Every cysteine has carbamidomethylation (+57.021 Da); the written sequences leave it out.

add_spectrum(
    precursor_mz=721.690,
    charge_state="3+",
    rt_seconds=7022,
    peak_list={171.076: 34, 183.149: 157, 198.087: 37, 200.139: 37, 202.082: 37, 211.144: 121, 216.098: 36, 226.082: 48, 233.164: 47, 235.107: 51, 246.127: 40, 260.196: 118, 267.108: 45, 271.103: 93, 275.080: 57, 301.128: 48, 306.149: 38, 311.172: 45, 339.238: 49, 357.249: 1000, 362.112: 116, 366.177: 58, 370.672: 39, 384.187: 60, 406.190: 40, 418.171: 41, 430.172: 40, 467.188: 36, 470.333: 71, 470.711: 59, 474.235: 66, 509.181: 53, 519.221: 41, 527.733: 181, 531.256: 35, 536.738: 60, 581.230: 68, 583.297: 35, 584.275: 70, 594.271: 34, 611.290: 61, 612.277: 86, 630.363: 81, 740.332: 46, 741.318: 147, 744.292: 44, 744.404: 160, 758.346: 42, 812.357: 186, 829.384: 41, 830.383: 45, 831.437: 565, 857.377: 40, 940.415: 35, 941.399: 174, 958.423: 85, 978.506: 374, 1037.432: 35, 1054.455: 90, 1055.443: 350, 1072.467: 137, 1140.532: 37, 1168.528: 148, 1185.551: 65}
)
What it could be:
  QSLYHEAENLFSNCIPLK: 99%
Theoretical neutral mass: 2162.0466 Da
From protein: Proteasome activator complex subunit 2 (psme2, A0A8P4K118)
Residues: 22-39
Measured neutral mass: 2162.048 Da
Interpreted peaks: 183.149 is int. IP-CO, 198.087 is b2-H2O, 202.082 is int. SN, 211.144 is int. IP, 216.098 is b2, 235.107 is int. FS, 260.196 is y2, 267.108 is int. HE, 275.080 is int. NC, 301.128 is int. YH, 306.149 is b5-H2O 2+, 311.172 is b3-H2O, 339.238 is y3-H2O, 357.249 is y3, 362.112 is int. SNC, 370.672 is b6-H2O 2+, 406.190 is b7-H2O 2+, 430.172 is int. YHE, 467.188 is int. HEAE, 470.333 is y4, 470.711 is b8-H2O 2+, 474.235 is b4-H2O, 509.181 is int. FSNC, 527.733 is b9-H2O 2+, 536.738 is b9 2+, 584.275 is b10-H2O 2+, 611.290 is b5-H2O, 612.277 is b5-NH3, 630.363 is y5, 740.332 is b6-H2O, 741.318 is b6-NH3, 744.404 is y6, 758.346 is b6, 812.357 is b7-NH3, 829.384 is b7, 831.437 is y7, 940.415 is b8-H2O, 941.399 is b8-NH3, 958.423 is b8, 978.506 is y8, 1054.455 is b9-H2O, 1055.443 is b9-NH3, 1072.467 is b9, 1168.528 is b10-NH3, 1185.551 is b10

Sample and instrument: Sample: Dicentrarchus labrax. Recorded for this sample: material: liver; time: 85 days of feeding. Digestion: trypsin. Data were collected on Q Exactive.